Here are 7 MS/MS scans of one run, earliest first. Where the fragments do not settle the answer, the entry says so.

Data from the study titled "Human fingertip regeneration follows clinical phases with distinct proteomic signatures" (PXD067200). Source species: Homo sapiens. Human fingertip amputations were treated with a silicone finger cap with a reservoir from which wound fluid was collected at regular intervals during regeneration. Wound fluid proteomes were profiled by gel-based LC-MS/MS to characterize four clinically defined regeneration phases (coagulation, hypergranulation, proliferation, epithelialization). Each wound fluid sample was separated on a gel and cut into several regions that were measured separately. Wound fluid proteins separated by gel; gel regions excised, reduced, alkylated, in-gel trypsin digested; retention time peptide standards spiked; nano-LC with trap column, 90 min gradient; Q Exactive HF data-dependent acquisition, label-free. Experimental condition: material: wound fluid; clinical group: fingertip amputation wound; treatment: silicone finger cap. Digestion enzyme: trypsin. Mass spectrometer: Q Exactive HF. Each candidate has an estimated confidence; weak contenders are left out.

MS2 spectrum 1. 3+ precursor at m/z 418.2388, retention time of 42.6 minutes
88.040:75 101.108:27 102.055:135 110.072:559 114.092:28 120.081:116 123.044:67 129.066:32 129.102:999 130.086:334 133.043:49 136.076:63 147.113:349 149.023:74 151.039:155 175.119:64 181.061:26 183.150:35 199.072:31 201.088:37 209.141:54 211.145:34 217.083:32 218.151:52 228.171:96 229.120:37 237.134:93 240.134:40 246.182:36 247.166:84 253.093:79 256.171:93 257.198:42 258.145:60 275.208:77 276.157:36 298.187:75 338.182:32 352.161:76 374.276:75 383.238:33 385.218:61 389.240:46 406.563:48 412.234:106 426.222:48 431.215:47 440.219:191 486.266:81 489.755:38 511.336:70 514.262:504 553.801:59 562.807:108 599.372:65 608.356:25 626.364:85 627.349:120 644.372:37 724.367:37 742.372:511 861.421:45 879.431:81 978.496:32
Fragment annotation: [(88.040, "imm D"), (101.108, "imm K"), (102.055, "imm E"), (110.072, "imm H"), (114.092, "a(1)"), (129.102, "y(1)-H2O"), (130.086, "y(1)-NH3"), (147.113, "y(1)"), (199.072, "int. SE-H2O"), (209.141, "int. HV-CO"), (217.083, "int. SE"), (228.171, "int. VK"), (229.120, "int. ID"), (237.134, "int. HV"), (253.093, "int. DH"), (256.171, "y(4)^2+"), (257.198, "y(2)-H2O"), (275.208, "y(2)"), (298.187, "b(2)"), (352.161, "int. DHV"), (374.276, "y(3)"), (385.218, "b(3)"), (412.234, "p-H2O^3+"), (431.215, "b(7)-H2O^2+"), (440.219, "b(7)^2+"), (486.266, "a(4)"), (489.755, "b(8)^2+"), (511.336, "y(4)"), (514.262, "b(4)"), (553.801, "b(9)^2+"), (608.356, "y(5)-H2O"), (626.364, "y(5)"), (627.349, "b(5)"), (724.367, "b(6)-H2O"), (742.372, "b(6)"), (861.421, "b(7)-H2O"), (879.431, "b(7)"), (978.496, "b(8)")]
Assignment: [Formyl]-LRSEIDHVKK
Match probability: 85%
Alternatives: anything else (confidence 15%)
Modifications: formylation on the N-terminus
Monoisotopic mass: 1251.6935 Da
Cleavages seen: 8 of 9

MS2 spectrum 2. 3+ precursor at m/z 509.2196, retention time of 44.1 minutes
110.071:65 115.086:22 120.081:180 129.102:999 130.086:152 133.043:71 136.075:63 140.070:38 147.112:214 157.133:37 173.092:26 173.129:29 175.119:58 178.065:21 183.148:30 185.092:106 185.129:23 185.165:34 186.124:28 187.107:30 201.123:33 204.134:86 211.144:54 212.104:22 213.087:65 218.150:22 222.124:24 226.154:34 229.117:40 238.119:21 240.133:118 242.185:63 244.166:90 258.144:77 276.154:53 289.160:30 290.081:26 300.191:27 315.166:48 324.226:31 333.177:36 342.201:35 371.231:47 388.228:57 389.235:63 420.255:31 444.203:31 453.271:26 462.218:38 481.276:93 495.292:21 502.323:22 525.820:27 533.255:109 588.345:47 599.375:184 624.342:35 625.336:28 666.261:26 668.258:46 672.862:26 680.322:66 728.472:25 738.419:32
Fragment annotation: [(120.081, "imm F"), (129.102, "y(1)-H2O"), (130.086, "y(1)-NH3"), (133.043, "imm C(cam)"), (147.112, "y(1)"), (185.092, "a(2)"), (186.124, "y(2)-H2O"), (187.107, "y(2)-NH3"), (204.134, "y(2)"), (213.087, "b(2)"), (315.166, "y(3)-H2O"), (333.177, "y(3)"), (444.203, "y(4)-H2O"), (462.218, "y(4)"), (533.255, "y(5)"), (680.322, "y(6)")]
Assignment: [Delta:H(2)C(2)]-ADDKETC[Carbamidomethyl]FAEEGK
Match probability: 85%
Alternatives: anything else (confidence 15%)
Modifications: an acetaldehyde adduct on the N-terminus and carbamidomethylation on C7
Monoisotopic mass: 1524.6402 Da
Cleavages seen: 7 of 12
Source protein: Albumin (ALB, P02768)
Residues: 585-597

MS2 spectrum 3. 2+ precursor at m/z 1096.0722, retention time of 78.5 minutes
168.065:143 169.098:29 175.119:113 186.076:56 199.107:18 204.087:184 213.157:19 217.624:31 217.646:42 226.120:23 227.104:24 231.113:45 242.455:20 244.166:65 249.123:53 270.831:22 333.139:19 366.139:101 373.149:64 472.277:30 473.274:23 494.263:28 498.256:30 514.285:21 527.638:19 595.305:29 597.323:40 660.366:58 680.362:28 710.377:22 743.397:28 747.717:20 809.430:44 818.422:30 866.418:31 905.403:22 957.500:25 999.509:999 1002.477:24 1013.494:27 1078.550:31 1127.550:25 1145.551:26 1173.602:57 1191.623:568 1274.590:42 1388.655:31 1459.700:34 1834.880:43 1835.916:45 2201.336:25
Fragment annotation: no ion series assigned
Assignment: not identified

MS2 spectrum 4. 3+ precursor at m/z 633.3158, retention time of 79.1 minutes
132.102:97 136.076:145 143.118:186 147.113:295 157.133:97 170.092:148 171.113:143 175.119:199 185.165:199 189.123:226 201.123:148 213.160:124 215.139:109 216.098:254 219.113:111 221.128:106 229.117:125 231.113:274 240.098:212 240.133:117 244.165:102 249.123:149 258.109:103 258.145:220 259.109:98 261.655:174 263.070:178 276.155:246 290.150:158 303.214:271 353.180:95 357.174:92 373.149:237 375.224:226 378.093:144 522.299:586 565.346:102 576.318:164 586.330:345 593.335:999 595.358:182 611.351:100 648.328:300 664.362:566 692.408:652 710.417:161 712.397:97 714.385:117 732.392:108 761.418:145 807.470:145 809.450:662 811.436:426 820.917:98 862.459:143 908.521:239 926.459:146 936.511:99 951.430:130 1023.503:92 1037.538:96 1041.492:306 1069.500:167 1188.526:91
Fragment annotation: [(147.113, "y(1)"), (240.098, "b(2)-H2O"), (258.109, "b(2)"), (258.145, "y(2)-H2O"), (276.155, "y(2)"), (290.150, "int. FAA"), (353.180, "b(3)-H2O"), (375.224, "y(3)"), (522.299, "y(4)"), (593.335, "y(5)"), (664.362, "y(6)"), (811.436, "y(7)"), (820.917, "y(14)^2+"), (926.459, "y(8)"), (1041.492, "y(9)"), (1069.500, "b(9)-H2O")]
Assignment: EQLK[Carbamidomethyl]AVMDDFAAFVEK
Match probability: 45%
Alternatives: EQLKAVM[Carbamidomethyl]DDFAAFVEK (confidence 25%); anything else (confidence 30%)
Too few site-determining ions to place the modification firmly.

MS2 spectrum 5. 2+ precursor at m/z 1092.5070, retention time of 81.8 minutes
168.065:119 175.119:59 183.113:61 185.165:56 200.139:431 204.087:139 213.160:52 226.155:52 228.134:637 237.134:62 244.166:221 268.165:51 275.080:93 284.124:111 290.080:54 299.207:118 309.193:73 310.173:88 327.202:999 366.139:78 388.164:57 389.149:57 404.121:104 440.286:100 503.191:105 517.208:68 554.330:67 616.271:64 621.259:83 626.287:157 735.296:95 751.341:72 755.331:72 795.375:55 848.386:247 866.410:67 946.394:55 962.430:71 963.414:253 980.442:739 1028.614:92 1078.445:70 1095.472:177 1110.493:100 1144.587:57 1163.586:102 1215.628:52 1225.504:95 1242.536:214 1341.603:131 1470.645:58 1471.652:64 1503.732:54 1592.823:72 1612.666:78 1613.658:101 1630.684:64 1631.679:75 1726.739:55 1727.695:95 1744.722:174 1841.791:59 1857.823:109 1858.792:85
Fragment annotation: [(185.165, "int. LV-CO"), (200.139, "a(2)"), (213.160, "int. LV"), (228.134, "b(2)"), (275.080, "int. NC[Carbamidomethyl]"), (290.080, "int. C[Carbamidomethyl]E"), (299.207, "a(3)"), (309.193, "b(3)-H2O"), (310.173, "b(3)-NH3"), (327.202, "b(3)"), (388.164, "int. INC[Carbamidomethyl]"), (389.149, "int. C[Carbamidomethyl]EV"), (404.121, "int. NC[Carbamidomethyl]E"), (440.286, "b(4)"), (503.191, "int. NC[Carbamidomethyl]EV"), (517.208, "int. INC[Carbamidomethyl]E"), (554.330, "b(5)"), (621.259, "int. PQEHE"), (626.287, "y(5)"), (755.331, "y(6)"), (848.386, "b(14)^2+"), (962.430, "y(8)-H2O"), (963.414, "y(8)-NH3"), (980.442, "y(8)"), (1078.445, "y(9)-NH3"), (1095.472, "y(9)"), (1225.504, "y(10)-NH3"), (1242.536, "y(10)"), (1341.603, "y(11)"), (1470.645, "y(12)"), (1471.652, "y(12) isotope"), (1612.666, "y(13)-H2O"), (1613.658, "y(13)-NH3"), (1630.684, "y(13)"), (1631.679, "y(13) isotope"), (1727.695, "y(14)-NH3"), (1744.722, "y(14)")]
Assignment: NLVINC[Carbamidomethyl]EVFDPQEHENIN
Match probability: 99%
Modifications: carbamidomethylation on C6
Monoisotopic mass: 2182.9953 Da
Cleavages seen: 12 of 17
Source protein: Histidine-rich glycoprotein (HRG, P04196)
Residues: 236-253

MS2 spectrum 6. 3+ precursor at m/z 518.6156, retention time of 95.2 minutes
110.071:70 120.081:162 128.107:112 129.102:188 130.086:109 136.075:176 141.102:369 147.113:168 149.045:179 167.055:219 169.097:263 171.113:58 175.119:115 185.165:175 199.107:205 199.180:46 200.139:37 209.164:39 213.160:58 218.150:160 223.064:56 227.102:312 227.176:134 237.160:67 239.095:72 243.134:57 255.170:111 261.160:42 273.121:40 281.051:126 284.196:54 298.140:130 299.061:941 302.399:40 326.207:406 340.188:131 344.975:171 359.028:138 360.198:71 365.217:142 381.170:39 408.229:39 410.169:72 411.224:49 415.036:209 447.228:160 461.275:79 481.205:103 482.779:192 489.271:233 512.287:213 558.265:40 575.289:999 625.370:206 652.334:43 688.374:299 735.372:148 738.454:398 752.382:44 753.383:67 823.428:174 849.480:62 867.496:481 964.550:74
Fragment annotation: [(128.107, "a(1)"), (136.075, "imm Y"), (175.119, "y(1)"), (227.176, "a(2)"), (237.160, "b(2)-H2O"), (255.170, "b(2)"), (273.121, "int. SGQ"), (284.196, "int. LIG"), (326.207, "b(3)"), (360.198, "y(3)"), (447.228, "y(4)"), (461.275, "a(4)"), (489.271, "b(4)"), (558.265, "y(6)-NH3"), (575.289, "y(6)"), (652.334, "b(5)"), (688.374, "y(7)"), (735.372, "b(6)-H2O"), (753.383, "b(6)")]
Assignment: [Acetyl]-LVAYYTLIGASGQR
Match probability: 85%
Alternatives: anything else (confidence 15%)
Modifications: acetylation on the N-terminus
Monoisotopic mass: 1552.8249 Da
Cleavages seen: 10 of 13
Source protein: Complement C3 (C3, P01024)
Residues: 531-544

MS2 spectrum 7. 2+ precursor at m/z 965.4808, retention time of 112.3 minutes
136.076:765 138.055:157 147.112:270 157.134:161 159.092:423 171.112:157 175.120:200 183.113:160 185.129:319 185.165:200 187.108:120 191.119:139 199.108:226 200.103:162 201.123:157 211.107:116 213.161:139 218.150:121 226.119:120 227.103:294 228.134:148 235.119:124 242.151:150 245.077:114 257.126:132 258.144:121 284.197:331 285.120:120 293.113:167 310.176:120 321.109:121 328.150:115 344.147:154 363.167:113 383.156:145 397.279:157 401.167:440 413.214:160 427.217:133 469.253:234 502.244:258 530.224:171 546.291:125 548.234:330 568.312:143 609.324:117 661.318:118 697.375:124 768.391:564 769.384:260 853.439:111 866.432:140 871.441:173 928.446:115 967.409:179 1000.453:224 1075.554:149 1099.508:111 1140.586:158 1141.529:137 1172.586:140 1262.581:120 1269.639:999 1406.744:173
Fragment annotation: [(147.112, "y(1)"), (245.077, "b(2)"), (258.144, "y(2)-H2O"), (344.147, "b(3)"), (383.156, "b(4)-H2O"), (401.167, "b(4)"), (427.217, "int. PTLD"), (502.244, "y(4)"), (530.224, "b(5)-H2O"), (548.234, "b(5)"), (661.318, "b(6)"), (1172.586, "y(10)"), (1269.639, "y(11)")]
Assignment: [Acetyl]-SDVGFLPPFPTLDPEEK
Match probability: 80%
Alternatives: anything else (confidence 20%)